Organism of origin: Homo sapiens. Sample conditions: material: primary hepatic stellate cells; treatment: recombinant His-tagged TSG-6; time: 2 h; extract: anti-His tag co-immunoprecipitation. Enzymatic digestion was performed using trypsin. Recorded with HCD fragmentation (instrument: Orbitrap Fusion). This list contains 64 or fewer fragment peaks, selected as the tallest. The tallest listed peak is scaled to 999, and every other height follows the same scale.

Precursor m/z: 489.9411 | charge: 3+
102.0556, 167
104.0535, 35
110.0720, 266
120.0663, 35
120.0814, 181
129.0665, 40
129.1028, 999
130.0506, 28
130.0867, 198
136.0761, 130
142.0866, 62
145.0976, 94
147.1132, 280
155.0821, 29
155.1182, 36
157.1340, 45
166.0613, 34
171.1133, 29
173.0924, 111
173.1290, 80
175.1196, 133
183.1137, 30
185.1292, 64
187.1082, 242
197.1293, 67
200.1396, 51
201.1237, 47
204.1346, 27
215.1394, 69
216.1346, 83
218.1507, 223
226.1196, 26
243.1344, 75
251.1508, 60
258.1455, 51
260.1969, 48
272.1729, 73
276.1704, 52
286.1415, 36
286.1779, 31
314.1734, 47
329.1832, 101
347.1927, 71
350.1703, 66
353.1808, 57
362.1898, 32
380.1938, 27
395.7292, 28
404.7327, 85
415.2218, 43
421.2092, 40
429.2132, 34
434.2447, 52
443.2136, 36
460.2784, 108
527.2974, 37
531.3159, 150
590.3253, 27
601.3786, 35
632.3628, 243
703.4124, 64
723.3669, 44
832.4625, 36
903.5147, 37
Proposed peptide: SKYK(+58.01)ASITALEAK 70%
Precursor neutral mass: 1466.801 Da
Interpreted peaks: y1 at 147.1132, y2 at 218.1507, y3 at 347.1927, y4 at 460.2784, y5 at 531.3159, y6 at 632.3628, y9 at 903.5147, b2 at 216.1346, b6 at 723.3669, b6(2+) at 362.1898, y1-18 at 129.1028, y1-17 at 130.0867, y2-18 at 200.1396, y2-17 at 201.1237, y3-18 at 329.1832, b6-18(2+) at 353.1808, internal ITA at 286.1779, internal ALE at 314.1734, internal TALE at 415.2218, internal YK(+58.01)A at 421.2092, imm(E) at 102.0556, imm(Y) at 136.0761